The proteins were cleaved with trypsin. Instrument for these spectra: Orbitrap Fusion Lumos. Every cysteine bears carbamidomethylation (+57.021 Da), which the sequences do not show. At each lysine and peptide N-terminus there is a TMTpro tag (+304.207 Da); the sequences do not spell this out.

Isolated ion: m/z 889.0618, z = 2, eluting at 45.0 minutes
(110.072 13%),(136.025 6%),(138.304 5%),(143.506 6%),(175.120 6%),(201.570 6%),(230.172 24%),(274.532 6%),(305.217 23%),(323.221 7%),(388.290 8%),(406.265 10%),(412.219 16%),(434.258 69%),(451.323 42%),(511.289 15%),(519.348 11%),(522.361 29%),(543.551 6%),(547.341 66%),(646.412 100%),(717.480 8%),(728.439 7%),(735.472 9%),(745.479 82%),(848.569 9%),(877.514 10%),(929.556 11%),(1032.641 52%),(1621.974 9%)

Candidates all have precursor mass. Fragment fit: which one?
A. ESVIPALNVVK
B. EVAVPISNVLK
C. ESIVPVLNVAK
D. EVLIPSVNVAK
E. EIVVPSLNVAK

E, namely EIVVPSLNVAK.

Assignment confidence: confident
Explained peaks: 451.323 is y1, 522.361 is y2, 735.472 is y4, 1032.641 is y7, 434.258 is b1, 547.341 is b2, 646.412 is b3, 745.479 is b4, 929.556 is b6, 406.265 is a1, 519.348 is a2, 717.480 is a4, 412.219 is PSLN internal, 511.289 is PSLNV internal, 305.217 is intact tag